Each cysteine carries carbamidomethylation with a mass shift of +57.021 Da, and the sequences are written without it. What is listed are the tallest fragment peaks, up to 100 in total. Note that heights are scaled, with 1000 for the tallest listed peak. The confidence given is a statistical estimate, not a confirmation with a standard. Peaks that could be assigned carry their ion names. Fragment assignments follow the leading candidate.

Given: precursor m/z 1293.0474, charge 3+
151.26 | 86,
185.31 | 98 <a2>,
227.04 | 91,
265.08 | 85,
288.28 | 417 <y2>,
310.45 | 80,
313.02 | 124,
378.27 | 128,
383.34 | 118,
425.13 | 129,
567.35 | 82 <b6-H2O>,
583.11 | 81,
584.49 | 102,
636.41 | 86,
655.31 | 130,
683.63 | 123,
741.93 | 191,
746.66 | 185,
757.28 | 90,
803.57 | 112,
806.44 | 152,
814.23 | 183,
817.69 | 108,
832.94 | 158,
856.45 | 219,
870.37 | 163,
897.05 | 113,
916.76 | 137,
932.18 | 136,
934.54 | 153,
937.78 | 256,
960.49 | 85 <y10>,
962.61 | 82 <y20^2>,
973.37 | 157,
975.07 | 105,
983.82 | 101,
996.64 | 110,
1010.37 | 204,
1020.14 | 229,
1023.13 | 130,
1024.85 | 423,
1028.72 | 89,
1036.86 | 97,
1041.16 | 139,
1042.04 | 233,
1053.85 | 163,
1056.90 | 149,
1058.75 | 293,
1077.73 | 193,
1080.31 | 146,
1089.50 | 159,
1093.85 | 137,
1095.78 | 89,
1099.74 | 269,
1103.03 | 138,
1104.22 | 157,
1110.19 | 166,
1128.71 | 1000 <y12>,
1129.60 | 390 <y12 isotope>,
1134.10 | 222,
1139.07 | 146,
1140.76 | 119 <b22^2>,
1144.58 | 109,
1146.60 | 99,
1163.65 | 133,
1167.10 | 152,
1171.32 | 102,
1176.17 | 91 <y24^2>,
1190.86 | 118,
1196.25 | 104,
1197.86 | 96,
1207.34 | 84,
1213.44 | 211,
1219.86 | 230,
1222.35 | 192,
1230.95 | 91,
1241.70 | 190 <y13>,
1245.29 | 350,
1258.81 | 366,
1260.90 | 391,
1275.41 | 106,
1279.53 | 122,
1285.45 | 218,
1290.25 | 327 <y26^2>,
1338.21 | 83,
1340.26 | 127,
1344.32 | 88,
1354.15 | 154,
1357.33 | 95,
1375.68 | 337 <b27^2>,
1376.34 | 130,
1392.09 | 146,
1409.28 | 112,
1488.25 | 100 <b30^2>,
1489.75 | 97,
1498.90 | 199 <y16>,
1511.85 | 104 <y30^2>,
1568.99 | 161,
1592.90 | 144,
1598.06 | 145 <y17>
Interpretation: VLTEAAVNGKVDTLDGLKENVIVGSLIPAGTGSLAADIR, 90%
Modifications: none
Share of listed intensity explained: 23%
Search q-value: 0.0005

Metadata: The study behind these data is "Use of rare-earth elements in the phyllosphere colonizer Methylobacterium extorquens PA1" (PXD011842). The analysed material came from Methylorubrum extorquens PA1. Recorded for this sample: strain: PA1; material: bacterial cells. The proteins had been digested by trypsin. Instrument = Orbitrap Fusion; fragmentation = HCD. Fragment masses are of low resolution, good to about 0.5 m/z.